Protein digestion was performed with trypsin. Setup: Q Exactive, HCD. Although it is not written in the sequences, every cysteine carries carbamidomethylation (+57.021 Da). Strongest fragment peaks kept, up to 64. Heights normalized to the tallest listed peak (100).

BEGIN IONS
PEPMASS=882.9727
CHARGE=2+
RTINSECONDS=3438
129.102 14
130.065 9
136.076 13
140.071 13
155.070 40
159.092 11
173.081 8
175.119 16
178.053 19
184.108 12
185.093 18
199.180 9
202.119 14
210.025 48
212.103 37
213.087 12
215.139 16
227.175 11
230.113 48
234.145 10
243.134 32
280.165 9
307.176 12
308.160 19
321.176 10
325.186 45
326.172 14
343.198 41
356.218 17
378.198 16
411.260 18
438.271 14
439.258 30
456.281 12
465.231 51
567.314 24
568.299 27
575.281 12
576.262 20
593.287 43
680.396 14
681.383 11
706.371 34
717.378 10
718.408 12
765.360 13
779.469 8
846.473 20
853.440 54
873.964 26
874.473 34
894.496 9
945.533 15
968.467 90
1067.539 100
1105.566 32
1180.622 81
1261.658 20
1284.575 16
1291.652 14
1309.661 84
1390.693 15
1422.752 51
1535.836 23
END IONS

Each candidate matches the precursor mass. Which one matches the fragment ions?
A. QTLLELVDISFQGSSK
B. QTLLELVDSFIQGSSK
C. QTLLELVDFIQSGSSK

The answer is C.

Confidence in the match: 99%
Interpreted peaks:
1067.539  y10
968.467  y9
1309.661  y12
1180.622  y11
853.440  y8
465.231  y5
1422.752  y13
230.113  b2
325.186  b3-H2O
593.287  y6
343.198  b3
212.103  b2-H2O
706.371  y7
874.473  prec-H2O 2+ M+1
243.134  LE internal
439.258  b4-NH3
568.299  b5-NH3
873.964  prec-H2O 2+
567.314  b5-H2O
1535.836  y14
576.262  y6-NH3
356.218  LLE internal
215.139  TL internal
378.198  y4
1291.652  y12-H2O
326.172  b3-NH3
202.119  a2
680.396  b6-H2O
129.102  y1-H2O
438.271  b4-H2O
213.087  b2-NH3
456.281  b4
575.281  y6-H2O
227.175  LL internal
681.383  b6-NH3
321.176  y3
234.145  y2
199.180  LL-CO internal
894.496  b8-H2O
779.469  b7-H2O